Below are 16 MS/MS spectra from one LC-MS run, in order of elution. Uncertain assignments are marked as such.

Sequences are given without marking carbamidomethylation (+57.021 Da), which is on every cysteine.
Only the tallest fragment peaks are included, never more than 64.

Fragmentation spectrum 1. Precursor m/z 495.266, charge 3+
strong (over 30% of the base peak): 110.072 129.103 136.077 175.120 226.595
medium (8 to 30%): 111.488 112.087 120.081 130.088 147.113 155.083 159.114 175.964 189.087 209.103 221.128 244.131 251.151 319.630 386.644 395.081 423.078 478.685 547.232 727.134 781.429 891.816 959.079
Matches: unassigned

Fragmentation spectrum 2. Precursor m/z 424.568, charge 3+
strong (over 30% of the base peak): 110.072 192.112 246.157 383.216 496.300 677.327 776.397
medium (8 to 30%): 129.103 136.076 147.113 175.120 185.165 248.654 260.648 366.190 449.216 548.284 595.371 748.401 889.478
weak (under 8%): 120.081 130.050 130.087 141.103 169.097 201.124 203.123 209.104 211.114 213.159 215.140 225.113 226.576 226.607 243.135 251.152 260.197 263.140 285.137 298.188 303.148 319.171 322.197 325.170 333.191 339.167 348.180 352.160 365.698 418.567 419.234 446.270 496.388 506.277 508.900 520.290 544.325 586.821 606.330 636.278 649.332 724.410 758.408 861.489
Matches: no peptide assigned

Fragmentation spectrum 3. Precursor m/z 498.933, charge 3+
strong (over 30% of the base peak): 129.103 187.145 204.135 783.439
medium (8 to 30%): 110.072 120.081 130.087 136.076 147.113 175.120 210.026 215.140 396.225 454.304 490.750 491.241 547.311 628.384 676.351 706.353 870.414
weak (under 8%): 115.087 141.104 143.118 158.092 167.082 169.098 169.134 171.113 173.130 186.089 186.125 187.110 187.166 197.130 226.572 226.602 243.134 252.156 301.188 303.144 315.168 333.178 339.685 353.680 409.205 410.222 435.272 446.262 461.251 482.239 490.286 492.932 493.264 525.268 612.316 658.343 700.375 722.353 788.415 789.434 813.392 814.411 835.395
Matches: none found

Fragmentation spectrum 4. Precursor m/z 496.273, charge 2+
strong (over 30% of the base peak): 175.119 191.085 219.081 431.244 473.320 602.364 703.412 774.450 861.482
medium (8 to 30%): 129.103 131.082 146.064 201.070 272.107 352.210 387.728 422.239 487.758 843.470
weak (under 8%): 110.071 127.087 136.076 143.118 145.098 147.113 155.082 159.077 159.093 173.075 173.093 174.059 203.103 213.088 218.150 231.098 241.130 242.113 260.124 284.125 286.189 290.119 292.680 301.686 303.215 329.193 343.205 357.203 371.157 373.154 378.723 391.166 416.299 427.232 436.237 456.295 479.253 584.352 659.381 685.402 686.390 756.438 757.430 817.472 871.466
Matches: no reliable match

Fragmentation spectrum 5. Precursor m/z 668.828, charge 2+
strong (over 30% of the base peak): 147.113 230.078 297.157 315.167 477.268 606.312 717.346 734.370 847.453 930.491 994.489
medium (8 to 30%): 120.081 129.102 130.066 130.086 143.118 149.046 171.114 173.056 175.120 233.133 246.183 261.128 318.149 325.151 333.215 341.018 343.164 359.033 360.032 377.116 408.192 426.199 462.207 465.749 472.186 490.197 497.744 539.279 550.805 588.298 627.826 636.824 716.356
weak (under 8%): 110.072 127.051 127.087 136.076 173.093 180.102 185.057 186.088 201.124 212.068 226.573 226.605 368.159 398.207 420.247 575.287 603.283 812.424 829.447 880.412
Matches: no peptide assigned

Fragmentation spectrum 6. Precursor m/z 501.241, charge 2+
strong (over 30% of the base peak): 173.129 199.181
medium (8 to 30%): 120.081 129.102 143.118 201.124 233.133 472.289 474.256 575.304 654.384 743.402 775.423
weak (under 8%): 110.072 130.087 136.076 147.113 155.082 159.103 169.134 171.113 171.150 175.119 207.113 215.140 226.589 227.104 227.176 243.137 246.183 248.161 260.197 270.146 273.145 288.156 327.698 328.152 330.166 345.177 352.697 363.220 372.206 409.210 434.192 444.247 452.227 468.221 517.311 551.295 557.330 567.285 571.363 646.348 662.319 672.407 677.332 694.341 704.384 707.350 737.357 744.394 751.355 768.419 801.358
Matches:
  LSSM[Oxidation]DFSAK - 25%
Annotation: immonium F = 120.08, y1-H2O = 129.10, y1-NH3 = 130.09, y1 = 147.11, a2 = 173.13, b2 = 201.12, b3-H2O = 270.15, b3 = 288.16, y5 = 567.29, y7 = 801.36

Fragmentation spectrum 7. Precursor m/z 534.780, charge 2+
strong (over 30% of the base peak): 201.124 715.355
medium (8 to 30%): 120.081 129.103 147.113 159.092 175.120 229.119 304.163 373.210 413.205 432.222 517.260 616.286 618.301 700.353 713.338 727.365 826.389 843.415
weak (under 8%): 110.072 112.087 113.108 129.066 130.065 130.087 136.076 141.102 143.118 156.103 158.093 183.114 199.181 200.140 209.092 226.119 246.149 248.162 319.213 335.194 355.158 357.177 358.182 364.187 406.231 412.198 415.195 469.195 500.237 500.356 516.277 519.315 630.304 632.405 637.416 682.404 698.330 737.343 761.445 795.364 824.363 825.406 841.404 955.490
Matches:
  IDLPGAEPEK - 85%
Annotation: y1-H2O = 129.10, y1-NH3 = 130.09, y1 = 147.11, a2 = 201.12, int(PGA) = 226.12, b2 = 229.12, y7++ = 364.19, y3 = 373.21, y7 = 727.37

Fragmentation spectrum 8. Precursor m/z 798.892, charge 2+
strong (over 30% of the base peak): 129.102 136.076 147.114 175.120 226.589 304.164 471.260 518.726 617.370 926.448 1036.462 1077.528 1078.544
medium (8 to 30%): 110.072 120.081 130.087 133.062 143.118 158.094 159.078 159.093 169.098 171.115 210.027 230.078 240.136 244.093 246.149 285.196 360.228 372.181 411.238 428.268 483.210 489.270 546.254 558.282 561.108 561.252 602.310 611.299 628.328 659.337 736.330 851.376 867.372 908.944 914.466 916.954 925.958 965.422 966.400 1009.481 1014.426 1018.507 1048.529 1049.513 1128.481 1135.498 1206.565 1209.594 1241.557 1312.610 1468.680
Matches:
  KGVAINFMTSEDER - 98%
Annotation: immonium F = 120.08, y1-NH3 = 158.09, b2-NH3 = 169.10, y1 = 175.12, b3 = 285.20, y2 = 304.16, y8 = 1014.43, y9 = 1128.48, y10 = 1241.56, y13 = 1468.68

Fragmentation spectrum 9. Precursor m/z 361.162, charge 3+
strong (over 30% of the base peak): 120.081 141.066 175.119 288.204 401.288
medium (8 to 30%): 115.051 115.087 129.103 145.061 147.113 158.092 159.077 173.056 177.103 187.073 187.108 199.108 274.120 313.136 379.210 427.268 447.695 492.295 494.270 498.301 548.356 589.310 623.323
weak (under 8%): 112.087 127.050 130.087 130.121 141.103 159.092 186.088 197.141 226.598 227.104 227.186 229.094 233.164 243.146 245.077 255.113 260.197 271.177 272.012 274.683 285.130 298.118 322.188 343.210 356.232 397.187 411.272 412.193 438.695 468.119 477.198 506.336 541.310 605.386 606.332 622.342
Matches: no reliable match

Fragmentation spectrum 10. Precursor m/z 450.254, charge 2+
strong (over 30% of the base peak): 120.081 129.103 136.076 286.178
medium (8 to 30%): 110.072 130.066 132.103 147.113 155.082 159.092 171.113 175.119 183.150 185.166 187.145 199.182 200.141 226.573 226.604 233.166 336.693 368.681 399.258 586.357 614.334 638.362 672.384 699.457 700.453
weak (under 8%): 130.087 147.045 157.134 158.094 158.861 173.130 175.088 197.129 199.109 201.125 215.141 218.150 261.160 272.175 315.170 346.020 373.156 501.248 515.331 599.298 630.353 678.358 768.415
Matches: no confident match

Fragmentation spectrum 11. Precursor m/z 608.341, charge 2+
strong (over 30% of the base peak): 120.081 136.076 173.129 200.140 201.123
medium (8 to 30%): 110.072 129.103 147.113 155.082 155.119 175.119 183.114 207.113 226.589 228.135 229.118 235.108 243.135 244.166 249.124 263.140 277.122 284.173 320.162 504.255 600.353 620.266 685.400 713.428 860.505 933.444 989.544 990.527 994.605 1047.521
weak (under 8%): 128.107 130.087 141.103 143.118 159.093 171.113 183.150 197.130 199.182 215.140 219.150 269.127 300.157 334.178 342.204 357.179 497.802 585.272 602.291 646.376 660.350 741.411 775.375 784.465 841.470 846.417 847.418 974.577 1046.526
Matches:
  DILEVPTTSLK - 35%
Annotation: y1-H2O = 129.10, y1-NH3 = 130.09, y1 = 147.11, a2 = 201.12, b2 = 229.12, b3 = 342.20, y6 = 646.38
Probably co-isolated: TVYAVELLSADGVGYHK (3+), giving y2 = 284.17, y4 = 504.26, y6 = 660.35, y7 = 775.38, y9 = 933.44, y10 = 1046.53

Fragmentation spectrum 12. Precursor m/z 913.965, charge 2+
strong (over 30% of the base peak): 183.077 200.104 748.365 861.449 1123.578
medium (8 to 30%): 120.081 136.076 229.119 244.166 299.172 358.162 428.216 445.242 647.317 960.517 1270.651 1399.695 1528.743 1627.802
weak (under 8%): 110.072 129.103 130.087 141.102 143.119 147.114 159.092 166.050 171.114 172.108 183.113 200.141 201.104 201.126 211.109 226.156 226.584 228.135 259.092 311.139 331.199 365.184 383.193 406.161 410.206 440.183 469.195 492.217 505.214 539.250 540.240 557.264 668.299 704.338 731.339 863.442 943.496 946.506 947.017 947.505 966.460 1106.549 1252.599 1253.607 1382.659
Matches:
  SLPEFFDSRSSSKNPK isolated at M+1 - 75%
Annotation: immonium F = 120.08, y1-H2O = 129.10, y1-NH3 = 130.09, y1 = 147.11, b2-H2O = 183.11, b2 = 201.13, y2-H2O = 226.16, y2 = 244.17, y12 = 1399.70, y13 = 1528.74

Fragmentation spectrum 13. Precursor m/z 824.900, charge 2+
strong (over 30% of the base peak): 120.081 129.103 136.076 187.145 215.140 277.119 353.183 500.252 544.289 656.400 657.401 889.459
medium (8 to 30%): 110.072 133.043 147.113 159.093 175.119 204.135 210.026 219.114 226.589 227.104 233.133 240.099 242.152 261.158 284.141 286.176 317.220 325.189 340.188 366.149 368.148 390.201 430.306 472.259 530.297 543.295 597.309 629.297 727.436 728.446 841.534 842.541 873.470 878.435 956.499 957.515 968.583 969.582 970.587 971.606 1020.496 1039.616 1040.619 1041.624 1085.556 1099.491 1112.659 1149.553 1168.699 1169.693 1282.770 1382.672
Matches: not identified

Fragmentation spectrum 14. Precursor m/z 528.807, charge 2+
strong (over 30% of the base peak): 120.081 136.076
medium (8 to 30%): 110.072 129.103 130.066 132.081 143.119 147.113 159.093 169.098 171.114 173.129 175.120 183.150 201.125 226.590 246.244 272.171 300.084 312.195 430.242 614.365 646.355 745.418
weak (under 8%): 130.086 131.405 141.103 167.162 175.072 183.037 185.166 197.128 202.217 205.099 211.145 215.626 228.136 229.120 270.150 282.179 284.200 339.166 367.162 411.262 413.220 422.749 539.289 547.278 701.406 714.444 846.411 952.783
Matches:
  IPTVEDKVR - 50%
Annotation: y1 = 175.12, a2 = 183.15, b2 = 211.15, a3 = 284.20, b3 = 312.20, b4 = 411.26, y5 = 646.36, y6 = 745.42

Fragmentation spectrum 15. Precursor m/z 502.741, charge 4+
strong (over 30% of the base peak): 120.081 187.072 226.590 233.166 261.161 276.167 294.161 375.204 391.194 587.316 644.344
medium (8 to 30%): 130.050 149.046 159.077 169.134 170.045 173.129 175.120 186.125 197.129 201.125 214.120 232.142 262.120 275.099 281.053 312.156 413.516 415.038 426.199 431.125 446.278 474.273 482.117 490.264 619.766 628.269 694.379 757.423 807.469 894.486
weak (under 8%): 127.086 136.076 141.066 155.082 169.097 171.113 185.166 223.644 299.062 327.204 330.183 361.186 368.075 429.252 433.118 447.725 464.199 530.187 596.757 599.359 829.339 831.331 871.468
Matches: unidentified

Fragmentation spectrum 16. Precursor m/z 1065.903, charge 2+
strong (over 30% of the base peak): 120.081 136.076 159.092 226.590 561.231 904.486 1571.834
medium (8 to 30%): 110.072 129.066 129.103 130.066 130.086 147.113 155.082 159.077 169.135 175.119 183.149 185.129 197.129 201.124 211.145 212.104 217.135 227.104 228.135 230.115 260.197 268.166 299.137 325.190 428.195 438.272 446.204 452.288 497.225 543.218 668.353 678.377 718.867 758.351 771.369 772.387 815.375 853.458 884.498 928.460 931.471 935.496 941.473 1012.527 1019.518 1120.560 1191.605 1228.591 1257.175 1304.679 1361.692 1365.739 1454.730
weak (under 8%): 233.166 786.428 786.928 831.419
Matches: none found

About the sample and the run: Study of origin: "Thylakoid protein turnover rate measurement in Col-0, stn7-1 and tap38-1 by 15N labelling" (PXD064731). The specimen is from Arabidopsis thaliana. Thylakoid proteins reduced (TCEP), alkylated (iodoacetamide), trypsin in-solution digest, C18 desalting; nano-LC (Ultimate 3000, PepMap C18) on Orbitrap Exploris 240 with a long acetonitrile gradient; 15N metabolic labelling for turnover. The sample: strain: Col-0; genotype: wild type; treatment: 15N metabolic labelling. Cleaved with trypsin. Recorded with HCD fragmentation (instrument: Orbitrap Exploris 240).